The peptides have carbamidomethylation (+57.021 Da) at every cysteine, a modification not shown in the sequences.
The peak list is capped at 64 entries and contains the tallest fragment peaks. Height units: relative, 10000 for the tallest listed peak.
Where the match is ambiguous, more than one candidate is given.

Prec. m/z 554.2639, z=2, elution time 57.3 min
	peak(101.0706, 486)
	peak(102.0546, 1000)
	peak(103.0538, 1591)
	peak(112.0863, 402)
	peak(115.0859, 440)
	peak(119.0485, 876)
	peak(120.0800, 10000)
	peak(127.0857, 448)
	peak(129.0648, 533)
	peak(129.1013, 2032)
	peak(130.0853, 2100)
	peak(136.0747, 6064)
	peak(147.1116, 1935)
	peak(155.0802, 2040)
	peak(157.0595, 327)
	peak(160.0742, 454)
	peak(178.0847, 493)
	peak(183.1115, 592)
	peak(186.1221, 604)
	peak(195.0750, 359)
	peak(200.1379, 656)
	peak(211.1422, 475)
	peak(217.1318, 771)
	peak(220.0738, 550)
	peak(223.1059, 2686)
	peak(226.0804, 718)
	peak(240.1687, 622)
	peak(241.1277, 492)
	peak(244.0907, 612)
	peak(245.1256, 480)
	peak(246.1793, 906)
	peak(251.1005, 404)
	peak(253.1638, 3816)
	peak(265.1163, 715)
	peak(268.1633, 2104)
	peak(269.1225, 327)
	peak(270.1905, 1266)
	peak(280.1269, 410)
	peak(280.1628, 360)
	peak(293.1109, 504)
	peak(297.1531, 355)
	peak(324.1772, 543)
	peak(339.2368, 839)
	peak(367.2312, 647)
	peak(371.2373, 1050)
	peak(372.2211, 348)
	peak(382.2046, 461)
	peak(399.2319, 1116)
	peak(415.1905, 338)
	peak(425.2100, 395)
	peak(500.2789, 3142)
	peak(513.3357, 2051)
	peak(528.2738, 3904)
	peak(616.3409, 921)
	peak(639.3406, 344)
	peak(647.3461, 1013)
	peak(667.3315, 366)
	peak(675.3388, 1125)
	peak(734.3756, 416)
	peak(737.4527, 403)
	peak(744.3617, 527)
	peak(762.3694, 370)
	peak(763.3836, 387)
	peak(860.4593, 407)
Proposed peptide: CSPFPFAGPK
How sure: 98%
Elemental formula: C52H74N12O13S
Calculated mass: 1106.5219 Da
Bonds covered: 5 of 9
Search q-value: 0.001
Taxon: Streptomyces coelicolor
Observed mass: 1106.513 Da
Stretches of unproven order: C1-S2, P5-F6, A7-P9
Annotation: 120.08 is imm(F), 130.09 is y1-NH3, 129.10 is y1-H2O, 147.11 is y1, 616.34 is y6, 220.07 is a2, 382.20 is y7++, 860.46 is y8, 372.22 is y4

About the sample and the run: Organism: Streptomyces coelicolor A3(2). Sample details: strain: A3(2); material: 70S ribosome fraction; genotype: wblC deletion mutant; treatment: tetracycline; dose: 0.25 µg/ml; time: 2 h. Digested with trypsin. Fragmentation: HCD; instrument: Q Exactive.